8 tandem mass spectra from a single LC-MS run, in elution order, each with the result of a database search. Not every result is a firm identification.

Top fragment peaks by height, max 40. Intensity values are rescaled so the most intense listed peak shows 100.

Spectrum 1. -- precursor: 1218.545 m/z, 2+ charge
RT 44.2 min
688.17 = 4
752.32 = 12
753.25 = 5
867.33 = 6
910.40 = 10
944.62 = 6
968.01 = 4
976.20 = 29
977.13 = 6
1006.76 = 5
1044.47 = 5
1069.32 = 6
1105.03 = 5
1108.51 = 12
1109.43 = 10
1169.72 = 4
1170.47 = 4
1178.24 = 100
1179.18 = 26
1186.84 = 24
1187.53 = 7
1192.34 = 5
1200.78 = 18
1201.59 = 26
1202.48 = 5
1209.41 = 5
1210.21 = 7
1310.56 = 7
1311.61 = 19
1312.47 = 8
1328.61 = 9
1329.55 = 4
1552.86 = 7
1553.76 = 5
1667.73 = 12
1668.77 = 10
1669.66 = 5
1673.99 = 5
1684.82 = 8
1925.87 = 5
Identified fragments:
- y6, 752.32
- y9, 1108.51
- y16++, 976.20
- b11, 1328.61
- b14, 1684.82
- b11-H2O, 1310.56
- b11-NH3, 1311.61
- b13-NH3, 1552.86
- b14-NH3, 1667.73
- b16-NH3, 1925.87
- y6 M+1, 753.25
- y9 M+1, 1109.43
- b11-NH3 M+1, 1312.47
- b11 M+1, 1329.55
- b13-NH3 M+1, 1553.76
- b14-NH3 M+1, 1668.77
Rank 1: QLEDERNSLQDQLDEEM[+15.9949]EAK
Estimated confidence: 60%
Observed mass: 2435.075 Da

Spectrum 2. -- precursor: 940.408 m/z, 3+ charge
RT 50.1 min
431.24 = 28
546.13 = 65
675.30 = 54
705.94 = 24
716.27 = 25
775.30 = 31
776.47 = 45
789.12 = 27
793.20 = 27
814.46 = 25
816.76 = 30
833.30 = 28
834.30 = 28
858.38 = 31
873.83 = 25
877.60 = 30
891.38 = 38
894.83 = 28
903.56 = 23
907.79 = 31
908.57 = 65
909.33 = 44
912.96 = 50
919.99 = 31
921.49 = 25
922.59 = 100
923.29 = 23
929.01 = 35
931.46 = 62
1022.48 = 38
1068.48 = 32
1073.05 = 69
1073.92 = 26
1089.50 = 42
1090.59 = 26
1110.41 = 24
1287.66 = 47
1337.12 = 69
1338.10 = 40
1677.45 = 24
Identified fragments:
- y4, 431.24
- y5, 546.13
- y6, 675.30
- y7, 776.47
- y9, 1068.48
- b8, 1089.50
- b12++, 789.12
- b13++, 833.30
- b16++, 1022.48
- b21++, 1287.66
- b22++, 1337.12
- y8-H2O, 921.49
- b11-NH3++ or b11-H2O++, 716.27
- b8 M+1, 1090.59
Rank 1: HVEM[+15.9949]YQWVETEESSEYTEDGQVK
Estimated confidence: 90%
PTMs: oxidation on M4 | Monoisotopic mass: 2818.1916 Da | Taxon: Mus musculus | Observed mass: 2818.202 Da | Order not fixed by the main ion series: H1-V8, E9-E12, E15-Y16, G20-Q21

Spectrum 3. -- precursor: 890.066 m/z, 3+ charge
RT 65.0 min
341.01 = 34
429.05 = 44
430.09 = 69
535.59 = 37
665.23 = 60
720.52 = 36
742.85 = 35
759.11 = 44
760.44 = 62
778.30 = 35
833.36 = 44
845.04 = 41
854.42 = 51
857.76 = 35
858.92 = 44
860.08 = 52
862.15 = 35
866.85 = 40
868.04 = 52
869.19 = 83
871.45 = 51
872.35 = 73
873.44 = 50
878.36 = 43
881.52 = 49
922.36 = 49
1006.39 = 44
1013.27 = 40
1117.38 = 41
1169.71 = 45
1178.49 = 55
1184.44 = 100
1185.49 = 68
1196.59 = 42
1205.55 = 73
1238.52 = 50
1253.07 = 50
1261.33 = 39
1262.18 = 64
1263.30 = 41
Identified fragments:
- y8, 922.36
- y10, 1184.44
- y19++, 1117.38
- b7, 665.23
- b8, 778.30
- b14++, 742.85
- b21++, 1169.71
- b23++, 1261.33
- y10 M+1, 1185.49
Rank 1: GHGALNDLTFTEEVDM[+15.9949]EEM[+15.9949]DAALK
Estimated confidence: 90%
PTMs: oxidation on M16 and oxidation on M19 | Monoisotopic mass: 2667.1680 Da | Taxon: Mus musculus | Observed mass: 2667.176 Da | Order not fixed by the main ion series: G1-L5, N6-D7, T9-V14, D15-M16, E17-A21, A22-L23

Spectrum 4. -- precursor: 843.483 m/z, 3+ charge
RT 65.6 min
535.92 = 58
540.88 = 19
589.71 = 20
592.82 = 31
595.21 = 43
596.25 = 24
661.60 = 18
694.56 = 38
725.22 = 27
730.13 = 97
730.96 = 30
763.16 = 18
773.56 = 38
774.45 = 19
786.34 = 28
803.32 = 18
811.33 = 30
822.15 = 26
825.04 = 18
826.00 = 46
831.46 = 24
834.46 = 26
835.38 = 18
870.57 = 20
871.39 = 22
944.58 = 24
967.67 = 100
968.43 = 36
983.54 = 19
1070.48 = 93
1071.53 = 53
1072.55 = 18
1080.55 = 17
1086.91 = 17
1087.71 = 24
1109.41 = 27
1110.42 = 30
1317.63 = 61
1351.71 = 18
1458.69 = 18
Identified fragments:
- y6, 763.16
- y9, 1070.48
- y9++, 535.92
- y12, 1351.71
- y13++, 725.22
- y14++, 773.56
- y15++, 822.15
- y16++, 870.57
- y18++, 967.67
- b7, 595.21
- b11, 983.54
- b12, 1080.55
- b12++, 540.88
- b13++, 589.71
- b15++, 694.56
- b16, 1458.69
- b16++, 730.13
- y9 M+1, 1071.53
Rank 1: KAGVPAAPPPPPPPLAPPLIM[+15.9949]ENLK
Estimated confidence: 90%
PTMs: oxidation on M21 | Monoisotopic mass: 2527.4236 Da | Taxon: Mus musculus | Observed mass: 2527.427 Da | Order not fixed by the main ion series: K1-A7, P14-L15, P17-L19, I20-K25

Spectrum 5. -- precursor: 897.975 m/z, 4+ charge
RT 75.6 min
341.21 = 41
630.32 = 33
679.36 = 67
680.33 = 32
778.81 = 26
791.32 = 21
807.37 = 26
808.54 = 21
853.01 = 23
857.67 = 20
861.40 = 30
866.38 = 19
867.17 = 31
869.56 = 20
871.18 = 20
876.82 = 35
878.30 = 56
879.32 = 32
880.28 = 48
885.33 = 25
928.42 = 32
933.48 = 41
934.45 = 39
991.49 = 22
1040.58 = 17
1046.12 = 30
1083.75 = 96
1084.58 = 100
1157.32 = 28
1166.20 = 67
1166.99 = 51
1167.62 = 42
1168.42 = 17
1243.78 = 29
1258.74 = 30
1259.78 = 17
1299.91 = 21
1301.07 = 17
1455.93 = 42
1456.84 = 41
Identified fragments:
- y3, 341.21
- y6, 679.36
- y7, 807.37
- y8, 878.30
- y9, 991.49
- y12, 1258.74
- b8, 791.32
- b19++, 933.48
- b24++, 1166.20
- b27++, 1299.91
- b30++, 1455.93
- y8-NH3, 861.40
- y26-H2O+++, 866.38
- b24-H2O++, 1157.32
- y6 M+1, 680.33
- y8 M+1, 879.32
- y12 M+1, 1259.78
Rank 1: SPASSTFLPSPHSSAGPQEPPASLPGLIAQPQLPPK
Estimated confidence: 90%
PTMs: none | Monoisotopic mass: 3587.8624 Da | Taxon: Mus musculus | Observed mass: 3587.871 Da | Order not fixed by the main ion series: S1-L8, P9-E19, P20-L24, P25-L27, P31-L33, P34-K36

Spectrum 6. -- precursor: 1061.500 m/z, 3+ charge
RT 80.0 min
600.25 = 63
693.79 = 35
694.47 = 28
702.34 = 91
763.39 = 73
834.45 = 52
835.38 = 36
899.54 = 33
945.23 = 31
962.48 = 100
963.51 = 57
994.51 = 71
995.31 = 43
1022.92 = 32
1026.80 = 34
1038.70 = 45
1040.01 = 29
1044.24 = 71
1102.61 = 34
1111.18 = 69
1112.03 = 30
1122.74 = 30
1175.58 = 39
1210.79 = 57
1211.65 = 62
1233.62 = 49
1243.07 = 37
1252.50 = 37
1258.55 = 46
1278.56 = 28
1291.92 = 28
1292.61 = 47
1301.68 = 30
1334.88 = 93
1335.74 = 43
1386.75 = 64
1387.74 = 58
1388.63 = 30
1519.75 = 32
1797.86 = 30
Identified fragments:
- y6, 600.25
- y7, 763.39
- y8, 834.45
- y9, 962.48
- y13, 1386.75
- y27+++, 994.51
- b14, 1519.75
- b20++, 1111.18
- b22++, 1210.79
- b23++, 1291.92
- y24-NH3++ or y24-H2O++, 1278.56
- y8 M+1, 835.38
- y9 M+1, 963.51
- y13 M+1, 1387.74
Rank 1: DSPYM[+15.9949]AFIHPATGDYNPDLVQAYGPGLEK
Estimated confidence: 90%
PTMs: oxidation on M5 | Monoisotopic mass: 3181.4703 Da | Taxon: Mus musculus | Observed mass: 3181.478 Da | Order not fixed by the main ion series: D1-S2, P3-D14, Y15-N16, P17-V20, G24-K29

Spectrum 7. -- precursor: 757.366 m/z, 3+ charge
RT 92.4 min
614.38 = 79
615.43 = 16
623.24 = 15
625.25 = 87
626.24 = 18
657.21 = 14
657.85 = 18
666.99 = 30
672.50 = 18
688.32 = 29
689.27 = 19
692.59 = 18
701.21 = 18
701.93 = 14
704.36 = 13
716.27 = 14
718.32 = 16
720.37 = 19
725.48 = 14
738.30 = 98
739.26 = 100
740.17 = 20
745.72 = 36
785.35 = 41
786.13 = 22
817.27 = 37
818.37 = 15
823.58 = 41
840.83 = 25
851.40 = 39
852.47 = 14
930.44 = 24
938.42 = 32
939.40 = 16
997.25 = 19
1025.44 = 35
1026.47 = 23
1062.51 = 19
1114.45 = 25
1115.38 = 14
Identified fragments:
- y5, 625.25
- y6, 738.30
- y7, 851.40
- y8, 938.42
- y9, 1025.44
- b6, 688.32
- b7, 817.27
- b8, 930.44
- b11++, 623.24
- b12++, 666.99
- b15++, 823.58
- b19++, 1062.51
- b10-H2O, 1114.45
- b11-H2O++, 614.38
- b12-H2O++, 657.85
- y5 M+1, 626.24
- b7 M+1, 818.37
- y7 M+1, 852.47
- y8 M+1, 939.40
- y9 M+1, 1026.47
- b10-H2O M+1, 1115.38
Rank 1: VC[+57.0215]SIDLEIDSLSSLLDDM[+15.9949]TK
Estimated confidence: 90%
PTMs: carbamidomethylation on C2 and oxidation on M18 | Monoisotopic mass: 2269.0705 Da | Taxon: Mus musculus | Observed mass: 2269.076 Da | Order not fixed by the main ion series: V1-L6, D9-L11, D16-T19

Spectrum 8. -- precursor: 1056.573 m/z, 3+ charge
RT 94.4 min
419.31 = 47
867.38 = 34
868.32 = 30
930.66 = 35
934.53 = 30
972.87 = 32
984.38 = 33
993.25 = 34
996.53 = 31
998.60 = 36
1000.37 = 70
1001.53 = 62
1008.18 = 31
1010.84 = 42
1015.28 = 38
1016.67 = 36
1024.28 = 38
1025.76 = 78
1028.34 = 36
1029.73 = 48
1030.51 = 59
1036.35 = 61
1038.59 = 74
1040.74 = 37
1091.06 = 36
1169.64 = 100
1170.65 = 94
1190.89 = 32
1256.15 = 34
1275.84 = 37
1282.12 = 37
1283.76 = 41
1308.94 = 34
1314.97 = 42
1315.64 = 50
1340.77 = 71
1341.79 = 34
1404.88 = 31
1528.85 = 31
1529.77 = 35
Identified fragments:
- y11, 1169.64
- y12, 1283.76
- y13, 1340.77
- y15, 1528.85
- b8++, 419.31
- b19++, 1000.37
- b24++, 1275.84
- y13 M+1, 1341.79
- y15 M+1, 1529.77
Rank 1: LKVEAPQALSENVLFGMGNPLLDISAVVDK
Estimated confidence: 60%
Observed mass: 3166.697 Da

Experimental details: Organism: Mus musculus. Recorded for this sample: material: aortic arch; genotype: Ldlr knockout; medium: high-fat diet; time: 15 weeks of treatment; treatment: control antisense oligonucleotide (ASO-CT). Enzyme: trypsin. Measured on Orbitrap Fusion Lumos (CID). Fragment masses are of low resolution, good to about 0.5 m/z.